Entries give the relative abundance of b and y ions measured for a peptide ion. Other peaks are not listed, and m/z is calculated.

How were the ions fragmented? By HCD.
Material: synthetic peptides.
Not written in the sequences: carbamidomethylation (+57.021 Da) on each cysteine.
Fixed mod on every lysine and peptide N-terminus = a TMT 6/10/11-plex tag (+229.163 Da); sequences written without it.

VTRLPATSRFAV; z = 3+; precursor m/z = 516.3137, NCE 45
118.086=223 [y1]
189.123=181 [y2]
293.697=999 [b3++]
329.239=627 [b1]
350.239=74 [b4++]
398.766=53 [b5++]
424.735=53 [y8++]
430.286=425 [b2]
434.284=138 [b6++]
484.808=138 [b7++]
492.293=74 [y4]
528.324=255 [b8++]
579.325=149 [y5]
586.387=85 [b3]
609.851=96 [y11++]
680.373=266 [y6]
751.410=330 [y7]
848.462=638 [y8]
961.547=96 [y9]

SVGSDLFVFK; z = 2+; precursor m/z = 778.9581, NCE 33
317.202=450 [b1]
376.276=539 [y1]
416.271=340 [b2]
473.292=150 [b3]
523.344=679 [y2]
560.324=110 [b4]
622.413=350 [y3]
675.351=999 [b5]
769.481=380 [y4]
788.435=370 [b6]
882.565=559 [y5]
935.504=400 [b7]
997.592=90 [y6]
1034.572=370 [b8]
1084.624=70 [y7]
1141.646=290 [y8]
1181.640=160 [b9]
1240.714=150 [y9]

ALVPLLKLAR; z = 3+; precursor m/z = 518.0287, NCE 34
175.119=999 [y1]
246.156=60 [y2]
301.207=190 [b1]
358.753=30 [y4++]
359.240=50 [y3]
414.291=250 [b2]
415.295=70 [y5++]
513.360=809 [b3]
520.363=599 [y7++]
569.897=210 [y8++]
597.423=729 [b7++]
626.439=300 [y9++]
653.965=440 [b8++]
689.484=949 [b9++]
716.498=30 [y4]
723.497=140 [b5]
829.582=20 [y5]
1039.719=120 [y7]
1138.787=20 [y8]

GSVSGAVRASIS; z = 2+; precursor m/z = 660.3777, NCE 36
219.134=80 [y2]
287.192=330 [b1]
374.224=300 [b2]
472.280=839 [b8++]
473.292=360 [b3]
507.798=190 [b9++]
533.304=70 [y5]
551.314=829 [b10++]
560.324=320 [b4]
607.856=909 [b11++]
688.383=999 [b6]
760.431=190 [y8]
787.451=390 [b7]
847.463=390 [y9]
946.532=130 [y10]
1033.564=170 [y11]
1101.621=70 [b10]

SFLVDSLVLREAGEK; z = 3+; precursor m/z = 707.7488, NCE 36
253.163=30 [y2++]
317.202=150 [b1]
376.276=170 [y1]
459.764=20 [y6++]
464.271=120 [b2]
505.318=40 [y2]
516.306=30 [y7++]
562.340=180 [y3]
565.840=20 [y8++]
577.355=170 [b3]
622.382=20 [y9++]
633.377=180 [y4]
665.898=999 [y10++]
676.423=110 [b4]
680.414=110 [b10++]
723.412=80 [y11++]
744.935=40 [b11++]
762.419=200 [y5]
772.946=100 [y12++]
780.453=20 [b12++]
791.450=500 [b5]
808.964=20 [b13++]
829.488=120 [y13++]
873.485=110 [b14++]
878.482=180 [b6]
903.022=170 [y14++]
991.566=160 [b7]
1031.605=10 [y7]
1090.635=110 [b8]
1130.673=10 [y8]
1203.719=30 [b9]
1330.789=20 [y10]
1445.816=20 [y11]
1544.885=10 [y12]

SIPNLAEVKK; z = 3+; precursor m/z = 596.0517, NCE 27
317.202=140 [b1]
367.270=40 [y2++]
376.276=110 [y1]
416.805=350 [y3++]
430.286=380 [b2]
481.326=120 [y4++]
516.845=100 [y5++]
573.387=60 [y6++]
630.408=30 [y7++]
641.382=100 [b4]
678.934=999 [y8++]
705.940=120 [b9++]
733.534=50 [y2]
735.476=110 [y9++]
754.466=40 [b5]
825.503=30 [b6]
832.602=30 [y3]
954.546=70 [b7]
961.645=30 [y4]

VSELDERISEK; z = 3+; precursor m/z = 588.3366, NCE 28
329.239=30 [b1]
376.276=30 [y1]
431.271=50 [y5++]
495.793=999 [y6++]
505.318=10 [y2]
529.788=30 [b7++]
545.313=40 [b3]
592.350=40 [y3]
609.848=30 [y8++]
658.397=10 [b4]
705.434=20 [y4]
717.885=20 [y10++]
773.424=330 [b5]

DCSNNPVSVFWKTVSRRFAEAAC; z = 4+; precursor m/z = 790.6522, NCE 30
179.048=150 [y1]
250.086=30 [y2]
345.197=50 [b1]
505.228=100 [b2]
592.260=90 [b3]
653.347=40 [y14+++]
686.370=40 [y15+++]
706.303=310 [b4]
715.381=110 [y16+++]
779.412=80 [b16+++]
780.754=629 [y18+++]
812.943=40 [y12++]
818.769=80 [y19+++]
820.346=819 [b5]
831.446=30 [b17+++]
905.983=80 [y13++]
939.137=50 [y22+++]
979.517=180 [y14++]
994.520=70 [b22+++]
1029.051=130 [y15++]
1072.567=999 [y16++]
1122.101=160 [y17++]
1170.628=370 [y18++]

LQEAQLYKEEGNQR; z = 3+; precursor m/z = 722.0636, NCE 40
175.119=809 [y1]
303.178=160 [y2]
343.254=849 [b1]
417.220=70 [y3]
471.313=719 [b2]
474.242=879 [y4]
545.296=60 [y7++]
600.355=999 [b3]
603.284=440 [y5]
626.828=80 [y8++]
671.393=589 [b4]
683.370=90 [y9++]
716.932=90 [b8++]
732.327=270 [y6]
747.399=40 [y10++]
781.453=100 [b9++]
782.918=110 [y11++]
799.451=689 [b5]
845.974=50 [b10++]
847.439=70 [y12++]
874.485=50 [b11++]
911.468=70 [y13++]
912.535=280 [b6]
931.507=40 [b12++]
995.536=130 [b13++]
1075.599=120 [b7]
1089.585=100 [y7]
1252.648=120 [y8]
1365.732=70 [y9]
1564.828=40 [y11]
1693.871=20 [y12]

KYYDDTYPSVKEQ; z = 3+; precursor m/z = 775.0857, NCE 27
147.076=20 [y1]
294.218=20 [b1++]
375.749=30 [b2++]
457.281=50 [b3++]
458.769=440 [y6++]
514.794=400 [b4++]
540.300=80 [y7++]
572.308=659 [b5++]
622.832=320 [b6++]
633.377=110 [y3]
704.363=999 [b7++]
752.890=60 [b8++]
796.406=50 [b9++]
819.477=90 [y5]
845.940=50 [b10++]
916.530=659 [y6]
1079.593=50 [y7]
1143.609=30 [b5]
1180.641=160 [y8]
1244.656=30 [b6]
1295.668=80 [y9]
1407.720=80 [b7]
1410.695=20 [y10]

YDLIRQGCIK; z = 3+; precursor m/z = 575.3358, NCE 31
325.199=26 [y3++]
376.276=381 [y1]
417.739=26 [y5++]
445.768=289 [b5++]
489.360=210 [y2]
495.789=66 [y6++]
508.260=605 [b2]
509.798=26 [b6++]
538.309=39 [b7++]
552.331=66 [y7++]
608.873=999 [y8++]
618.324=79 [b8++]
621.345=315 [b3]
649.390=92 [y3]
666.387=184 [y9++]
674.866=53 [b9++]
706.412=263 [y4]
734.429=210 [b4]
834.471=197 [y5]